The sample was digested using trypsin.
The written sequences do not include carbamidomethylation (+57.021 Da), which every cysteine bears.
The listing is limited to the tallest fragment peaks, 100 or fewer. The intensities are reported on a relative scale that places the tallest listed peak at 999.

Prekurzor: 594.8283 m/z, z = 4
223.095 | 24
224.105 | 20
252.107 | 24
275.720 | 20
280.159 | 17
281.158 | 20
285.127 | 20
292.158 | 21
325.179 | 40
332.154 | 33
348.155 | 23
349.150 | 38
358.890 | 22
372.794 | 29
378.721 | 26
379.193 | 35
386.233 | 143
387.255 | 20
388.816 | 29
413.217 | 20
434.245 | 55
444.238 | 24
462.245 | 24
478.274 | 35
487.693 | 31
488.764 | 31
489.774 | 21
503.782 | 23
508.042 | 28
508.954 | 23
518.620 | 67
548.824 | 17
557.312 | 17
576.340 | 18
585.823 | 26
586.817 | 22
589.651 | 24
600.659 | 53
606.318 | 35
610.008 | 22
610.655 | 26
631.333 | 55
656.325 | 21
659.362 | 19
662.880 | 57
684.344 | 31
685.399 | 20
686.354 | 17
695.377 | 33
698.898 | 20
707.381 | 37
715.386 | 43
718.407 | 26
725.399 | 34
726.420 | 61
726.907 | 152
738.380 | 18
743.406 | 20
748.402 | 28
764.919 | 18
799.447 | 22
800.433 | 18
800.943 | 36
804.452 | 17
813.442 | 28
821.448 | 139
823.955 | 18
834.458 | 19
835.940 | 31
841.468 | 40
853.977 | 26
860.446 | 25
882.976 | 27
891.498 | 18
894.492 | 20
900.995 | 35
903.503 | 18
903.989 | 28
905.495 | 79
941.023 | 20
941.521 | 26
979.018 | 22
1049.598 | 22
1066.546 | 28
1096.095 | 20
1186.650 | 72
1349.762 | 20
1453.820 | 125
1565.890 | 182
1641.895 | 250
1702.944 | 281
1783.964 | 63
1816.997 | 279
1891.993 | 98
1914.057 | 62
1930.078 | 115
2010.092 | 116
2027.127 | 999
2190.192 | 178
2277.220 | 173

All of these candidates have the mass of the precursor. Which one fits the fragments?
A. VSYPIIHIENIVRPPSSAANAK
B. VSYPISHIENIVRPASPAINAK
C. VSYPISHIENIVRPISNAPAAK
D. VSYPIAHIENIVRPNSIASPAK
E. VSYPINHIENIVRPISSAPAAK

Pick E, VSYPINHIENIVRPISSAPAAK.

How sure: very strong
Peak identities: y4 (386.233), y7 (631.333), y9 (841.468), y11 2+ (548.824), y14 2+ (726.907), y15 (1565.890), y16 (1702.944), y17 (1816.997), y18 (1930.078), y19 (2027.127), y20 (2190.192), y21 (2277.220), y8-H2O (726.420), y19-NH3 (2010.092), b3-H2O (332.154), int. NH (252.107), int. SYP (348.155), int. PINH (462.245), int. INHI (478.274)